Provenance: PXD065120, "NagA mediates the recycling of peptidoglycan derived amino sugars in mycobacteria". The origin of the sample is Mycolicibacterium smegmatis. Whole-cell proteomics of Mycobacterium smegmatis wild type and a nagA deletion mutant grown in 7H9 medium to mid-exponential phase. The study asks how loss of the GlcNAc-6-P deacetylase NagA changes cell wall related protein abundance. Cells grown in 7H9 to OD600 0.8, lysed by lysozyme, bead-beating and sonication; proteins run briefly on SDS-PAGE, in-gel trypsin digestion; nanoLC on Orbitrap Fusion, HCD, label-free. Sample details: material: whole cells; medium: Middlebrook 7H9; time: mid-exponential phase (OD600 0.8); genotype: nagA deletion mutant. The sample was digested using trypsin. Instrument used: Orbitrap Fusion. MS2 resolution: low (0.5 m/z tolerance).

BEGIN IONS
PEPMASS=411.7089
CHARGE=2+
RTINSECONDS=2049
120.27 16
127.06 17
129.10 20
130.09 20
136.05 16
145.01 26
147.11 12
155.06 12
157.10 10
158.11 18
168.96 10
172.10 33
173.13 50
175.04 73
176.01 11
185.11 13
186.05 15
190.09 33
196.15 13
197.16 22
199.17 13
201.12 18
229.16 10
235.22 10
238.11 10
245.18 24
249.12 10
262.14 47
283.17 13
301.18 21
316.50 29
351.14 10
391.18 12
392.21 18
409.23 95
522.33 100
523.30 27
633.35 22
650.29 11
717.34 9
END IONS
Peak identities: 175.04 y1, 262.14 y2, 409.23 y3, 522.33 y4, 650.29 y5, 173.13 b2, 301.18 b3, 157.10 y1-H2O, 158.11 y1-NH3, 245.18 y2-NH3, 391.18 y3-H2O, 392.21 y3-NH3, 633.35 y5-NH3, 155.06 b2-H2O, 283.17 b3-H2O, 145.01 a2, 523.30 y4 isotope
Putative peptide: DGQLFSR
Reliability: 99%
Modified residues: none
Mass error: +0.1 ppm
Share of listed intensity explained: 61%
Backbone bonds with an ion: 5 of 6
From protein: Threonine--tRNA ligase (thrS, A0QWG2)
Position in protein: 135-141
Precursor neutral mass: 821.403 Da
Residues the ladder does not order: D1-G2